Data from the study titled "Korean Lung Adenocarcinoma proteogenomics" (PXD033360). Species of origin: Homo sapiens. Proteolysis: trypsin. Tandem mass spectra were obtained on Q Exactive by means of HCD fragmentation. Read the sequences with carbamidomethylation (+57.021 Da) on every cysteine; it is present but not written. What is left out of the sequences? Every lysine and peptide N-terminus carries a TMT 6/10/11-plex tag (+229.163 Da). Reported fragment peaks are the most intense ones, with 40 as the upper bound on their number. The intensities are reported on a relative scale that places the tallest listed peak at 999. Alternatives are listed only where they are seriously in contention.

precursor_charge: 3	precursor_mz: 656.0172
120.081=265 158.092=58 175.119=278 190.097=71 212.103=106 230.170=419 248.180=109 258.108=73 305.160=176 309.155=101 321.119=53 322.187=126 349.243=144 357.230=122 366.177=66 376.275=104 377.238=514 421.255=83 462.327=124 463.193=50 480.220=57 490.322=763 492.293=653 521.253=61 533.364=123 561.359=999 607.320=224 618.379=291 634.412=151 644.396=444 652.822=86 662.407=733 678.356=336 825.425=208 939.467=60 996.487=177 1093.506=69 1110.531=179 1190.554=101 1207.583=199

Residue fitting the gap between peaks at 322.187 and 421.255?
Taking the difference yields 99.068, in agreement with valine (V), residue mass 99.068.

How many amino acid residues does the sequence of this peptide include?
A total of 16 residues.

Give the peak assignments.
175.12 y1 +R; 322.19 y2 +F; 421.26 y3 +V; 492.29 y4 +A; 607.32 y5 +D; 678.36 y6 +A; 825.43 y7 +F; 939.47 y8 +N; 996.49 y9 +G; 1110.53 y10 +N; 1207.58 y11 +P; 652.82 y12^2 +P; 377.24 b1 +F; 490.32 b2 +L; 561.36 b3 +A; 662.41 b4 +T; 158.09 y1-NH3; 305.16 y2-NH3; 1093.51 y10-NH3; 1190.55 y11-NH3; 644.40 b4-H2O; 349.24 a1; 462.33 a2; 533.36 a3; 634.41 a4; 212.10 internal-PN; 258.11 internal-ADA; 309.16 internal-PPN; 366.18 internal-PPNG; 480.22 internal-PPNGN; 120.08 immonium F; 230.17 whole tag

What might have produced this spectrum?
{"FLATPPNGNFADAVFR": 0.99}

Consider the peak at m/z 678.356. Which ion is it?
The peak at m/z 678.356 belongs to y6, i.e. the last 6 residues (ADAVFR), charge 1+.

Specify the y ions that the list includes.
y1, y2, y3, y4, y5, y6, y7, y8, y9, y10, y11 and y12.

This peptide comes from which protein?
DnaJ homolog subfamily C member 13 (DNAJC13, O75165), residues 361 to 376.

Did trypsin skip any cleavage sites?
No missed cleavages.